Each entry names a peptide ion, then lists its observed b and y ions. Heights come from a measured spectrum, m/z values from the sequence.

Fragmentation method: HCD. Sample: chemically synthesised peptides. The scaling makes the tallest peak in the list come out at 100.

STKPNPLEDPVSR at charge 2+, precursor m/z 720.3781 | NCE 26
Mz: 317.182 | rel: 8 | ann: b3
Mz: 456.743 | rel: 4 | ann: y8^2
Mz: 458.272 | rel: 49 | ann: y4
Mz: 528.278 | rel: 7 | ann: b5
Mz: 562.291 | rel: 20 | ann: y10^2
Mz: 573.299 | rel: 8 | ann: y5
Mz: 626.338 | rel: 24 | ann: y11^2
Mz: 702.342 | rel: 12 | ann: y6
Mz: 912.479 | rel: 23 | ann: y8
Mz: 982.484 | rel: 27 | ann: b9
Mz: 1026.521 | rel: 6 | ann: y9
Mz: 1123.574 | rel: 100 | ann: y10

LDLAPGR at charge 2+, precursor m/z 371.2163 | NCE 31
Mz: 175.119 | rel: 25 | ann: y1
Mz: 229.118 | rel: 39 | ann: b2
Mz: 329.193 | rel: 74 | ann: y3
Mz: 342.202 | rel: 7 | ann: b3
Mz: 400.230 | rel: 55 | ann: y4
Mz: 513.314 | rel: 100 | ann: y5
Mz: 628.341 | rel: 71 | ann: y6

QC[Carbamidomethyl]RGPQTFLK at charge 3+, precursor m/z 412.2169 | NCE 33
Mz: 147.113 | rel: 100 | ann: y1
Mz: 204.136 | rel: 14 | ann: y3^2
Mz: 223.102 | rel: 2 | ann: b3^2
Mz: 260.197 | rel: 44 | ann: y2
Mz: 300.140 | rel: 16 | ann: b5^2
Mz: 367.216 | rel: 2 | ann: y6^2
Mz: 407.265 | rel: 18 | ann: y3
Mz: 473.777 | rel: 5 | ann: y8^2
Mz: 502.219 | rel: 3 | ann: b4
Mz: 508.313 | rel: 29 | ann: y4
Mz: 544.769 | rel: 9 | ann: b9^2
Mz: 553.792 | rel: 14 | ann: y9^2
Mz: 599.272 | rel: 30 | ann: b5
Mz: 636.372 | rel: 2 | ann: y5
Mz: 975.447 | rel: 3 | ann: b8

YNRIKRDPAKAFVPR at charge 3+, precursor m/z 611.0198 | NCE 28
Mz: 175.119 | rel: 3 | ann: y1
Mz: 272.172 | rel: 2 | ann: y2
Mz: 278.114 | rel: 1 | ann: b2
Mz: 359.224 | rel: 1 | ann: y6^2
Mz: 371.240 | rel: 1 | ann: y3
Mz: 416.251 | rel: 4 | ann: b6^2
Mz: 434.215 | rel: 3 | ann: b3
Mz: 443.269 | rel: 7 | ann: y8^2
Mz: 473.764 | rel: 100 | ann: b7^2
Mz: 518.309 | rel: 2 | ann: y4
Mz: 557.809 | rel: 1 | ann: b9^2
Mz: 578.833 | rel: 1 | ann: y10^2
Mz: 589.346 | rel: 5 | ann: y5
Mz: 621.857 | rel: 2 | ann: b10^2
Mz: 642.880 | rel: 1 | ann: y11^2
Mz: 657.375 | rel: 1 | ann: b11^2
Mz: 675.394 | rel: 1 | ann: b5
Mz: 699.422 | rel: 6 | ann: y12^2
Mz: 717.441 | rel: 3 | ann: y6
Mz: 730.910 | rel: 2 | ann: b12^2
Mz: 780.444 | rel: 6 | ann: b13^2
Mz: 828.970 | rel: 2 | ann: b14^2
Mz: 885.531 | rel: 35 | ann: y8
Mz: 946.522 | rel: 1 | ann: b7
Mz: 1000.557 | rel: 1 | ann: y9

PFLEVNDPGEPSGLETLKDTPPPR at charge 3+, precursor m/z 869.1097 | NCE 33
Mz: 175.119 | rel: 3 | ann: y1
Mz: 245.128 | rel: 69 | ann: b2
Mz: 272.172 | rel: 4 | ann: y2
Mz: 358.213 | rel: 32 | ann: b3
Mz: 369.224 | rel: 8 | ann: y3
Mz: 405.727 | rel: 4 | ann: y7^2
Mz: 462.269 | rel: 1 | ann: y8^2
Mz: 466.277 | rel: 38 | ann: y4
Mz: 487.255 | rel: 47 | ann: b4
Mz: 512.793 | rel: 3 | ann: y9^2
Mz: 567.325 | rel: 38 | ann: y5
Mz: 577.314 | rel: 2 | ann: y10^2
Mz: 586.324 | rel: 14 | ann: b5
Mz: 633.856 | rel: 2 | ann: y11^2
Mz: 662.367 | rel: 5 | ann: y12^2
Mz: 682.352 | rel: 20 | ann: y6
Mz: 700.366 | rel: 5 | ann: b6
Mz: 705.883 | rel: 3 | ann: y13^2
Mz: 754.409 | rel: 70 | ann: y14^2
Mz: 810.447 | rel: 18 | ann: y7
Mz: 815.393 | rel: 19 | ann: b7
Mz: 818.931 | rel: 4 | ann: y15^2
Mz: 847.441 | rel: 7 | ann: y16^2
Mz: 895.968 | rel: 100 | ann: y17^2
Mz: 912.446 | rel: 1 | ann: b8
Mz: 923.531 | rel: 9 | ann: y8
Mz: 953.481 | rel: 6 | ann: y18^2
Mz: 969.468 | rel: 2 | ann: b9
Mz: 1010.503 | rel: 10 | ann: y19^2
Mz: 1024.579 | rel: 13 | ann: y9
Mz: 1060.037 | rel: 6 | ann: y20^2
Mz: 1070.526 | rel: 1 | ann: b20^2
Mz: 1098.510 | rel: 7 | ann: b10
Mz: 1124.558 | rel: 4 | ann: y21^2
Mz: 1153.621 | rel: 12 | ann: y10
Mz: 1181.100 | rel: 3 | ann: y22^2
Mz: 1254.635 | rel: 1 | ann: y23^2
Mz: 1266.705 | rel: 3 | ann: y11
Mz: 1323.727 | rel: 5 | ann: y12
Mz: 1339.616 | rel: 2 | ann: b13
Mz: 1410.759 | rel: 5 | ann: y13
Mz: 1507.812 | rel: 34 | ann: y14
Mz: 1693.875 | rel: 2 | ann: y16
Mz: 1790.928 | rel: 3 | ann: y17

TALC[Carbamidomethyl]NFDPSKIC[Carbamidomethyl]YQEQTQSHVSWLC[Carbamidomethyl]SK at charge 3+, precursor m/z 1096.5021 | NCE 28
Mz: 173.092 | rel: 32 | ann: b2
Mz: 234.145 | rel: 17 | ann: y2
Mz: 286.176 | rel: 32 | ann: b3
Mz: 394.175 | rel: 49 | ann: y3
Mz: 507.260 | rel: 19 | ann: y4
Mz: 508.753 | rel: 18 | ann: y8^2
Mz: 707.318 | rel: 19 | ann: b6
Mz: 780.371 | rel: 50 | ann: y6
Mz: 822.345 | rel: 30 | ann: b7
Mz: 879.439 | rel: 27 | ann: y7
Mz: 1016.498 | rel: 20 | ann: y8
Mz: 1103.530 | rel: 25 | ann: y9
Mz: 1233.581 | rel: 100 | ann: y20^2
Mz: 1291.094 | rel: 30 | ann: y21^2
Mz: 1421.650 | rel: 21 | ann: y23^2
Mz: 1501.665 | rel: 28 | ann: y24^2

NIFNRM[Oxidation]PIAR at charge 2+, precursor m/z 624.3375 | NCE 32
Mz: 175.119 | rel: 100 | ann: y1
Mz: 228.134 | rel: 38 | ann: b2
Mz: 246.156 | rel: 8 | ann: y2
Mz: 375.203 | rel: 7 | ann: b3
Mz: 456.293 | rel: 32 | ann: y4
Mz: 603.328 | rel: 12 | ann: y5
Mz: 645.347 | rel: 19 | ann: b5
Mz: 1002.519 | rel: 6 | ann: b8
Mz: 1073.556 | rel: 14 | ann: b9

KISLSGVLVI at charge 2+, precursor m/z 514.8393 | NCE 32
Mz: 132.102 | rel: 37 | ann: y1
Mz: 231.170 | rel: 45 | ann: y2
Mz: 329.218 | rel: 4 | ann: b3
Mz: 343.216 | rel: 4 | ann: b7^2
Mz: 344.254 | rel: 2 | ann: y3
Mz: 442.302 | rel: 4 | ann: b4
Mz: 529.334 | rel: 5 | ann: b5
Mz: 586.356 | rel: 12 | ann: b6
Mz: 685.424 | rel: 83 | ann: b7
Mz: 798.508 | rel: 100 | ann: b8
Mz: 897.577 | rel: 19 | ann: b9

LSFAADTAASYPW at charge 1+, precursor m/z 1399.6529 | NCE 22
Mz: 302.150 | rel: 22 | ann: y2
Mz: 465.213 | rel: 7 | ann: y3
Mz: 490.266 | rel: 6 | ann: b5
Mz: 605.293 | rel: 15 | ann: b6
Mz: 623.282 | rel: 5 | ann: y5
Mz: 694.320 | rel: 8 | ann: y6
Mz: 706.341 | rel: 17 | ann: b7
Mz: 777.378 | rel: 44 | ann: b8
Mz: 848.415 | rel: 76 | ann: b9
Mz: 935.447 | rel: 48 | ann: b10
Mz: 1098.510 | rel: 100 | ann: b11
Mz: 1195.563 | rel: 13 | ann: b12

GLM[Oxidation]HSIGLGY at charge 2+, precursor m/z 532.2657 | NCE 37
Mz: 171.113 | rel: 10 | ann: b2
Mz: 182.081 | rel: 100 | ann: y1
Mz: 239.103 | rel: 73 | ann: y2
Mz: 318.148 | rel: 4 | ann: b3
Mz: 328.165 | rel: 1 | ann: b6^2
Mz: 352.187 | rel: 2 | ann: y3
Mz: 356.676 | rel: 1 | ann: b7^2
Mz: 409.208 | rel: 1 | ann: y4
Mz: 455.207 | rel: 7 | ann: b4
Mz: 542.239 | rel: 25 | ann: b5
Mz: 609.324 | rel: 3 | ann: y6
Mz: 655.323 | rel: 8 | ann: b6
Mz: 712.345 | rel: 34 | ann: b7
Mz: 746.383 | rel: 1 | ann: y7
Mz: 825.429 | rel: 6 | ann: b8
Mz: 882.450 | rel: 4 | ann: b9

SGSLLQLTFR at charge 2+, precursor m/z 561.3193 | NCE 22
Mz: 145.061 | rel: 4 | ann: b2
Mz: 175.119 | rel: 7 | ann: y1
Mz: 232.093 | rel: 19 | ann: b3
Mz: 322.187 | rel: 20 | ann: y2
Mz: 332.692 | rel: 1 | ann: y5^2
Mz: 345.177 | rel: 23 | ann: b4
Mz: 389.235 | rel: 4 | ann: y6^2
Mz: 423.235 | rel: 34 | ann: y3
Mz: 445.777 | rel: 11 | ann: y7^2
Mz: 458.261 | rel: 33 | ann: b5
Mz: 489.293 | rel: 17 | ann: y8^2
Mz: 517.803 | rel: 3 | ann: y9^2
Mz: 536.319 | rel: 43 | ann: y4
Mz: 586.320 | rel: 15 | ann: b6
Mz: 664.378 | rel: 100 | ann: y5
Mz: 699.404 | rel: 14 | ann: b7
Mz: 777.462 | rel: 76 | ann: y6
Mz: 800.451 | rel: 7 | ann: b8
Mz: 890.546 | rel: 15 | ann: y7
Mz: 947.520 | rel: 2 | ann: b9
Mz: 977.578 | rel: 5 | ann: y8
Mz: 1034.599 | rel: 1 | ann: y9

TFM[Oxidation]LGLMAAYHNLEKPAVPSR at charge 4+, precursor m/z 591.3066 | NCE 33
Mz: 175.119 | rel: 13 | ann: y1
Mz: 249.123 | rel: 31 | ann: b2
Mz: 313.685 | rel: 35 | ann: y6^2
Mz: 359.204 | rel: 51 | ann: y3
Mz: 377.732 | rel: 7 | ann: y7^2
Mz: 396.159 | rel: 16 | ann: b3
Mz: 458.272 | rel: 15 | ann: y4
Mz: 518.279 | rel: 6 | ann: y14^3
Mz: 529.309 | rel: 15 | ann: y5
Mz: 555.817 | rel: 7 | ann: y10^2
Mz: 561.959 | rel: 9 | ann: y15^3
Mz: 566.264 | rel: 5 | ann: b5
Mz: 618.661 | rel: 3 | ann: y17^3
Mz: 624.346 | rel: 28 | ann: y11^2
Mz: 626.362 | rel: 100 | ann: y6
Mz: 626.796 | rel: 2 | ann: b11^2
Mz: 635.651 | rel: 3 | ann: b17^3
Mz: 656.356 | rel: 3 | ann: y18^3
Mz: 679.348 | rel: 6 | ann: b6
Mz: 705.878 | rel: 19 | ann: y12^2
Mz: 741.397 | rel: 24 | ann: y13^2
Mz: 754.457 | rel: 17 | ann: y7
Mz: 776.915 | rel: 50 | ann: y14^2
Mz: 842.435 | rel: 36 | ann: y15^2
Mz: 881.426 | rel: 6 | ann: b8
Mz: 883.500 | rel: 14 | ann: y8
Mz: 898.977 | rel: 9 | ann: y16^2
Mz: 927.488 | rel: 30 | ann: y17^2
Mz: 952.463 | rel: 11 | ann: b9
Mz: 996.584 | rel: 10 | ann: y9
Mz: 1110.627 | rel: 13 | ann: y10
Mz: 1247.686 | rel: 6 | ann: y11